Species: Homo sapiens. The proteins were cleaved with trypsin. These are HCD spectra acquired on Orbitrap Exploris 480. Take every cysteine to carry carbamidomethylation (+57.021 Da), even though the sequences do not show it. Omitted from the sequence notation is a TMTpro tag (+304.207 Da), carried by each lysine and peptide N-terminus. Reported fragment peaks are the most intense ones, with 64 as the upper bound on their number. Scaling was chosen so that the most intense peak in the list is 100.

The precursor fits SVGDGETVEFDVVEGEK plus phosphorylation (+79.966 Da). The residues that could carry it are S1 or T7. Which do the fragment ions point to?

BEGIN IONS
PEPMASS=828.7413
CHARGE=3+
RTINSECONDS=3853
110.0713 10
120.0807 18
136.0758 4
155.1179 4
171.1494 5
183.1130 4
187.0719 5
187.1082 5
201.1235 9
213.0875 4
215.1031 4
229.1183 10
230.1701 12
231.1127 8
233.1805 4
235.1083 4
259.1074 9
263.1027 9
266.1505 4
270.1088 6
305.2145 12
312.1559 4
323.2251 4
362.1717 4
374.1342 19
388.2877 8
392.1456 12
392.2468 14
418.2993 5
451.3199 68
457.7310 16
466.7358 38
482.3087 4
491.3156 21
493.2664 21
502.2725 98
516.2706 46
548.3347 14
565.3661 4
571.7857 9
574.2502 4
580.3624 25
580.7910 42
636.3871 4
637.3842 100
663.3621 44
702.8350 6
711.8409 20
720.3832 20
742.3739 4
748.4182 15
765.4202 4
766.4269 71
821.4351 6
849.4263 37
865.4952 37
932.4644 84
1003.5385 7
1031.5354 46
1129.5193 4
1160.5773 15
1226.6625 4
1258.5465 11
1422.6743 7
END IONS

Position of the modification: T7. Written out: SVGDGET(+79.97)VEFDVVEGEK. Take b2+ at 491.3156, b4+ at 663.3621 and b6+ at 849.4263: this evidence fits T7 and not S1.

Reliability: confident, 99%
Annotation:
imm F 120.0807
internal GE 187.0719
internal DV-CO 187.1082
internal VE-CO 201.1235
internal DV 215.1031
internal VE 229.1183
internal FD-CO 235.1083
internal FD 263.1027
cleaved tag 305.2145
internal FDV 362.1717
internal EFD-H2O 374.1342
internal EFD 392.1456
b1+ 392.2468
y1+ 451.3199
b2+ 491.3156
b3+ 548.3347
y2+ 580.3624
y3+ 637.3842
b4+ 663.3621
b5+ 720.3832
y4-H2O+ 748.4182
y4+ 766.4269
a6+ 821.4351
b6+ 849.4263
y5+ 865.4952
b7-H3PO4+ 932.4644
b8-H3PO4+ 1031.5354
b8+ 1129.5193
b9-H3PO4+ 1160.5773
y8+ 1226.6625
b9+ 1258.5465
b11-H3PO4+ 1422.6743